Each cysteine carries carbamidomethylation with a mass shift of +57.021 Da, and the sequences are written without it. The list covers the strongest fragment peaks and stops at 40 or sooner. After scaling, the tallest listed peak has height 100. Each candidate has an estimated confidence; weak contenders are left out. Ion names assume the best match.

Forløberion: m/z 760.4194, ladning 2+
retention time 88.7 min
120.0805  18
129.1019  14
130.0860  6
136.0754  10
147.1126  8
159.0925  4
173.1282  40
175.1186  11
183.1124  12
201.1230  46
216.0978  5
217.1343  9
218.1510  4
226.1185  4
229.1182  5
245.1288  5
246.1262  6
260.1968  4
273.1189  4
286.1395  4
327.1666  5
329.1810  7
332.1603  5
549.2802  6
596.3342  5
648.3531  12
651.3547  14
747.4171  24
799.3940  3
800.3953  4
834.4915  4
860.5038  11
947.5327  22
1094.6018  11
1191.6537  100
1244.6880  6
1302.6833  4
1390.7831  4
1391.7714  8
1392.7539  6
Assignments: 175.1186 (y1 +R), 549.2802 (y4 +CTL), 648.3531 (y5 +V), 747.4171 (y6 +V), 860.5038 (y7 +I), 947.5327 (y8 +S), 1094.6018 (y9 +F), 1191.6537 (y10 +P), 596.3342 (y10++), 201.1230 (b2 +SL), 329.1810 (b3 +Q), 1302.6833 (y11-NH3), 651.3547 (y11-H2O++), 183.1124 (b2-H2O), 173.1282 (a2), 217.1343 (internal PF-CO), 226.1185 (internal QP), 245.1288 (internal PF), 332.1603 (internal PFS), 120.0805 (F immonium)
Rank 1: SLQPFSIVVCTLR (very strong)
Molecular formula: C68H114N18O19S
Mass error: +0.9 ppm
Explained intensity: 77%
Bonds covered: 9 of 12
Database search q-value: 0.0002
Source protein: Ribonuclease A-domain domain-containing protein (A0A8C4EP39)
Observed mass: 1518.824 Da

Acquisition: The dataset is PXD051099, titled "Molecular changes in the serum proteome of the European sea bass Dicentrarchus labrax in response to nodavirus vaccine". Species of origin: Dicentrarchus labrax. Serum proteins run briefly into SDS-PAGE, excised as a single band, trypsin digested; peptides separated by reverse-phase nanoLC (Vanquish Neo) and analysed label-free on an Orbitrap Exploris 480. Sample details: material: blood serum. Cleaved with trypsin. Instrument = Orbitrap Exploris 480.